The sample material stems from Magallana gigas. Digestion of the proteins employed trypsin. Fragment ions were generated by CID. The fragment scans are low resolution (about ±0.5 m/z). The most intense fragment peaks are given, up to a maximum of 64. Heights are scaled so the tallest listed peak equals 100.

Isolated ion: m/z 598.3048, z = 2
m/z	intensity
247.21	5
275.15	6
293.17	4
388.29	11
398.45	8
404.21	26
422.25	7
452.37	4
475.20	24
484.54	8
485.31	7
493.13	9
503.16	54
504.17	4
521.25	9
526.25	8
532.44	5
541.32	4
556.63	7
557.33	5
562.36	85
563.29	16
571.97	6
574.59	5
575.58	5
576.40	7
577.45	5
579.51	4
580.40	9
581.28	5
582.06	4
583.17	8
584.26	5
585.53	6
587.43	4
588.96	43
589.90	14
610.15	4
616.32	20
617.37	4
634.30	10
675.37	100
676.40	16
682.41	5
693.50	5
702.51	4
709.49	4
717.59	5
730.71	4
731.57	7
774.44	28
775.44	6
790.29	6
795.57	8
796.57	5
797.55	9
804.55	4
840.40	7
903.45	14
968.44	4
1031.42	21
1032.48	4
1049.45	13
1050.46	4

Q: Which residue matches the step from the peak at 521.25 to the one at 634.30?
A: Measured gap 113.05 versus residue mass 113.08: a match to leucine or isoleucine (L/I).

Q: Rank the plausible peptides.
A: EYEVLC[+71.0371]QIK [90%]

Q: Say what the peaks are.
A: 388.29: y3, 562.36: y4, 675.37: y5, 774.44: y6, 903.45: y7, 452.37: y7(2+), 293.17: b2, 422.25: b3, 521.25: b4, 634.30: b5, 1049.45: b8, 275.15: b2-H2O, 404.21: b3-H2O, 503.16: b4-H2O, 616.32: b5-H2O, 790.29: b6-H2O, 1031.42: b8-H2O, 588.96: precursor-H2O(2+), 504.17: b4-H2O M+1, 563.29: y4 M+1, 617.37: b5-H2O M+1, 676.40: y5 M+1, 775.44: y6 M+1, 1050.46: b8 M+1

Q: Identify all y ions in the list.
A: y3, y4, y5, y6 and y7.

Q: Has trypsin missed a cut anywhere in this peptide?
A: It has none.

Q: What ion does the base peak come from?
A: m/z 675.37 is due to y5, that is, the last 5 residues (LCQIK), charge 1+.